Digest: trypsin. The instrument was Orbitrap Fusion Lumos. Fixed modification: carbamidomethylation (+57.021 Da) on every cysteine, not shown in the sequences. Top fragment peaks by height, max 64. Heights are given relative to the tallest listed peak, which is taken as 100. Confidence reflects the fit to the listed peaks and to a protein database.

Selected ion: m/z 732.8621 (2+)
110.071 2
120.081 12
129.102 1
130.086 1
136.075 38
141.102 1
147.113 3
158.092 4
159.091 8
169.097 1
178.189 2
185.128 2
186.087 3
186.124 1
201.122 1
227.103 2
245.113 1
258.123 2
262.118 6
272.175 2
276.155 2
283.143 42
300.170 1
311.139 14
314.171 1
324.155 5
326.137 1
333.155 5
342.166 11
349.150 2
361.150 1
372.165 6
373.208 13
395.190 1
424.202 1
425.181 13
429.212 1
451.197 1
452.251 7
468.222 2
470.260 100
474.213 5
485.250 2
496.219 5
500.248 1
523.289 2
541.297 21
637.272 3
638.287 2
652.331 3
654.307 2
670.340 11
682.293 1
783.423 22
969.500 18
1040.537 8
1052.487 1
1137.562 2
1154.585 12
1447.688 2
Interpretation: YFNAWLEAPPEK
Confidence in the match: 0.99
Competing matches: nothing close
Modifications: none
Chemical formula: C71H97N15O19
Calculated monoisotopic mass: 1463.7085 Da
Intensity explained: 91%
Bond coverage: 10 of 11
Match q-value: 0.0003
Measured neutral mass: 1463.710 Da
Order not shown by the fragments: Y1-F2
Annotated peaks: imm. F 120.081, y1-H2O 129.102, y1-NH3 130.086, imm. Y 136.075, internal-AP-CO 141.102, y1 147.113, internal-NA-CO 158.092, imm. W 159.091, internal-AP 169.097, internal-NA 186.087, internal-PE 227.103, internal-AW 258.123, internal-FN 262.118, internal-WL-CO 272.175, y2 276.155, a2 283.143, internal-WL 300.170, b2 311.139, internal-LEA 314.171, internal-PPE 324.155, internal-FNA 333.155, internal-NAW 372.165, y3 373.208, internal-EAPP 395.190, b3 425.181, internal-WLE 429.212, y4-H2O 452.251, a4 468.222, y4 470.260, y8(2+) 485.250, b4 496.219, internal-AWLE 500.248, y5-H2O 523.289, y5 541.297, y6-H2O 652.331, y6 670.340, b5 682.293, y7 783.423, y8 969.500, y9 1040.537, y10-NH3 1137.562, y10 1154.585